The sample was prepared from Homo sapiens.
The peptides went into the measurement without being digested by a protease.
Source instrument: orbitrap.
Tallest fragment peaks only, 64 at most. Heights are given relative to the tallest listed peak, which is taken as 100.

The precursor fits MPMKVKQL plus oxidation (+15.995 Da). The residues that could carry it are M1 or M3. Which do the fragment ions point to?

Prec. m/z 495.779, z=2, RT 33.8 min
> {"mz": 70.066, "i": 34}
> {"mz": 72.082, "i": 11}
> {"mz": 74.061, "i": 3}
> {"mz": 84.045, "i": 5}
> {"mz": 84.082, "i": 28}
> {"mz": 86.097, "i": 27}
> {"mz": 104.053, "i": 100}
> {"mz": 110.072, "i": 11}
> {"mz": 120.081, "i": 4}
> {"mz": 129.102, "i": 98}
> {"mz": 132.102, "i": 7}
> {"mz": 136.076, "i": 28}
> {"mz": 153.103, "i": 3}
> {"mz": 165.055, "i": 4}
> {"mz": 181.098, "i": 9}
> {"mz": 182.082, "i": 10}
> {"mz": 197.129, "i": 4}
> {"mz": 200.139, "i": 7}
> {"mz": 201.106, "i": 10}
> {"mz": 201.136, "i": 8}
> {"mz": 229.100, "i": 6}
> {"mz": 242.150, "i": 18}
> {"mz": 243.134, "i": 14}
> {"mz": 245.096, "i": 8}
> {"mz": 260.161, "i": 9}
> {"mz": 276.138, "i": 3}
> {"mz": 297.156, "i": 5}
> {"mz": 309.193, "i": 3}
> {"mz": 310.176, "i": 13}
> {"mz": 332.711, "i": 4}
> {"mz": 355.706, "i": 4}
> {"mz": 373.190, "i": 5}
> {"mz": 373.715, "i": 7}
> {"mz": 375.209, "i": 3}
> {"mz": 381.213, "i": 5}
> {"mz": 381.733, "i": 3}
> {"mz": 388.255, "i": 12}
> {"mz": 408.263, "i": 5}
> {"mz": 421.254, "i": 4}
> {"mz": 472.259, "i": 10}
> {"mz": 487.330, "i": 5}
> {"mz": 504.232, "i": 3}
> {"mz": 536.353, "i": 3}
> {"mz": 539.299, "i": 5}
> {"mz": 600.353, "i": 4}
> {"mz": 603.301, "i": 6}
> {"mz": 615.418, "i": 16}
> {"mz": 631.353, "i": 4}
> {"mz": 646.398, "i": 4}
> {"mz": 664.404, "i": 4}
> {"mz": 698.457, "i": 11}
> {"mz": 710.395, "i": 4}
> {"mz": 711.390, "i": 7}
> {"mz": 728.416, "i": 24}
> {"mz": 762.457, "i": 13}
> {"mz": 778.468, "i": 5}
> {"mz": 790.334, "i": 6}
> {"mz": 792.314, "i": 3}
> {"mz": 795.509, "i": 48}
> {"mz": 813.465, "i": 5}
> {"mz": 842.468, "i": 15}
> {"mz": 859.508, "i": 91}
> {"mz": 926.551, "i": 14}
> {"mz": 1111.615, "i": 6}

Ion evidence (b2 at 229.100, y6 at 762.457 and y7 at 859.508) fits M3, not M1. The site turns out to be M3: MPM[Oxidation]KVKQL.

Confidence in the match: 99%
Fragment ions: [(70.066, "imm(P)"), (72.082, "imm(V)"), (84.045, "imm(Q-NH3)"), (84.082, "imm(K-NH3)"), (86.097, "imm(L/I)"), (104.053, "imm(M)"), (132.102, "y1"), (201.106, "a2"), (229.100, "b2"), (242.150, "y2-H2O"), (243.134, "y2-NH3"), (245.096, "internal-PM[Oxidation]"), (260.161, "y2"), (276.138, "internal-M[Oxidation]K"), (373.190, "internal-PM[Oxidation]K"), (375.209, "internal-M[Oxidation]KV"), (381.733, "y6++"), (388.255, "y3"), (472.259, "internal-PM[Oxidation]KV"), (487.330, "y4"), (504.232, "b4"), (539.299, "b5-CH4SO"), (600.353, "internal-PM[Oxidation]KVK"), (603.301, "b5"), (615.418, "y5"), (698.457, "y6-CH4SO"), (728.416, "internal-PM[Oxidation]KVKQ"), (762.457, "y6"), (795.509, "y7-CH4SO"), (859.508, "y7")]